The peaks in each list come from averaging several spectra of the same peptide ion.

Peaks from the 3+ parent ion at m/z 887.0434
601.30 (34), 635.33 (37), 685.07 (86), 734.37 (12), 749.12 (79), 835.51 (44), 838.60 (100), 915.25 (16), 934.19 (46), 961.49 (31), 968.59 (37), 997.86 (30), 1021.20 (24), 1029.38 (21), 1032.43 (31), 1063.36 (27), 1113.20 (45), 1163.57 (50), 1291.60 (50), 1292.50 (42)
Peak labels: y5+ (601.30), y8+ +QDA (915.25), y13++ (685.07), y14++ +Q (749.12), y18++ (934.19), y22++ (1113.20), b6+ (635.33), b12+ (1163.57), b13+ +Q (1291.60), b11-H2O+ (1032.43), b21-H2O++ (1021.20), b13+ M+1 (1292.50)
ID: GTEFAESADAALQGDPALQDAGDS(ph)SR
Confidence: possible
Runners-up: GTEFAESADAALQGDPALQDAGDSS(ph)R - possible

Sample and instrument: In terms of species, the sample is from Plasmodium falciparum. Peptide fragmentation: CID. Fragment masses are of low resolution, good to about 0.5 m/z.